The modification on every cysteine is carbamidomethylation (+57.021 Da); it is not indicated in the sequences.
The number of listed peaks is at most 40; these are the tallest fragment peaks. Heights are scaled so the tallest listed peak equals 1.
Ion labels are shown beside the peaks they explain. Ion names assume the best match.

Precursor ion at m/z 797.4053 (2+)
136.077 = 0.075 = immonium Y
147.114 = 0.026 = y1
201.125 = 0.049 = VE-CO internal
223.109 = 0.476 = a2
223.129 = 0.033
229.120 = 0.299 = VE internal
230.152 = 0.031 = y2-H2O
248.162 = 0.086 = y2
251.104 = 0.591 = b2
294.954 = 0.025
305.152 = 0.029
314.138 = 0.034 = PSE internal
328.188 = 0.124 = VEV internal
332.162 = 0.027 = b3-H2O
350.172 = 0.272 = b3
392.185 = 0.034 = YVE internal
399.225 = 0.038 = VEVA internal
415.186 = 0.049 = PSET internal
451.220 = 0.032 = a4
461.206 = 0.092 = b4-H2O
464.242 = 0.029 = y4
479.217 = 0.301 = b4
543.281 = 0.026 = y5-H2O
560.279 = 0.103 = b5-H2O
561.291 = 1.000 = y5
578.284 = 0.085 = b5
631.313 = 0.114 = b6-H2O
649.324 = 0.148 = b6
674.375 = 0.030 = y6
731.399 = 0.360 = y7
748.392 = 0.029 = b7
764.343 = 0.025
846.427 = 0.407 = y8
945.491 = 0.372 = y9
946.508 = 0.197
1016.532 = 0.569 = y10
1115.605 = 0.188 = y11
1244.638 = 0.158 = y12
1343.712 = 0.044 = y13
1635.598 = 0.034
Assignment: SYVEVAVDGLPSETK (prob. 99%)
Modified residues: none; Chemical formula: C70H112N16O26; Precursor mass error: +1.7 ppm; Intensity explained: 95%; Backbone bonds with an ion: 12 of 14; From protein: NEDD4-like E3 ubiquitin-protein ligase WWP2 (WWP2, O00308); Protein positions: 40-54; Order not shown by the fragments: S1-Y2, S12-E13

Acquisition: The sample analysed here came from Homo sapiens. Fragmentation was carried out by HCD.